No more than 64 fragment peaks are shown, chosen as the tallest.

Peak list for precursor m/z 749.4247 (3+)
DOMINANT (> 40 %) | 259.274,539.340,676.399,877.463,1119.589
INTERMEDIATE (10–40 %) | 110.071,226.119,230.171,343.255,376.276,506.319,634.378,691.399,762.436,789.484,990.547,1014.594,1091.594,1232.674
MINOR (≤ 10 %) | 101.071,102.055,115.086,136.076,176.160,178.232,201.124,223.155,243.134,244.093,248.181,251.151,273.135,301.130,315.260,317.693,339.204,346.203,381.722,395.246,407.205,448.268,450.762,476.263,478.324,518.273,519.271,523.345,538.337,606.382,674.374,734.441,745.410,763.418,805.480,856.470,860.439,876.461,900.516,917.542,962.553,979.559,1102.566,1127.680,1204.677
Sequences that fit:
1) (+229.16)-IYQGADLELPQIHYK(+229.16): 99%
Molecular formula: C99[13C]8H166N22[15N]2O28
Explained intensity: 86%
Cleavages seen: 14 of 14
From protein: Surfactin synthase subunit 2 (srfAB, Q04747)
Location: 1201-1215
Species: Bacillus subtilis
Measured neutral mass: 2245.252 Da
Stretches of unproven order: none
Fragment annotation:
imm(Q) 101.071
imm(E) 102.055
imm(H) 110.071
imm(Y) 136.076
int. IH-CO 223.155
int. PQ 226.119
cleaved tag 230.171
int. LE 243.134
int. GAD 244.093
int. IH 251.151
int. HY-CO 273.135
int. HY 301.130
a1 315.260
int. LPQ 339.204
b1 343.255
y1 376.276
y4++ 395.246
y5-NH3++ 450.762
int. PQIH 476.263
a2 478.324
b2 506.319
y2 539.340
a3 606.382
b3 634.378
b4-NH3 674.374
y3 676.399
b4 691.399
a5 734.441
b5-NH3 745.410
b5 762.436
y4 789.484
b6-NH3 860.439
b6 877.463
y5-NH3 900.516
y5 917.542
a7 962.553
b7 990.547
y6 1014.594
a8 1091.594
b8-NH3 1102.566
b8 1119.589
y7 1127.680
a9 1204.677
b9 1232.674

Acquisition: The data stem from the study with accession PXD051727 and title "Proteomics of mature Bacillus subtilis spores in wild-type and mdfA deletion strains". The material is from Bacillus subtilis PY79. Conditions of this sample: strain: PY79; material: mature spores; extract: high pH reversed-phase peptide fraction; fraction: 5. Proteins were subjected to digestion with trypsin. The measurements were made on Orbitrap Fusion.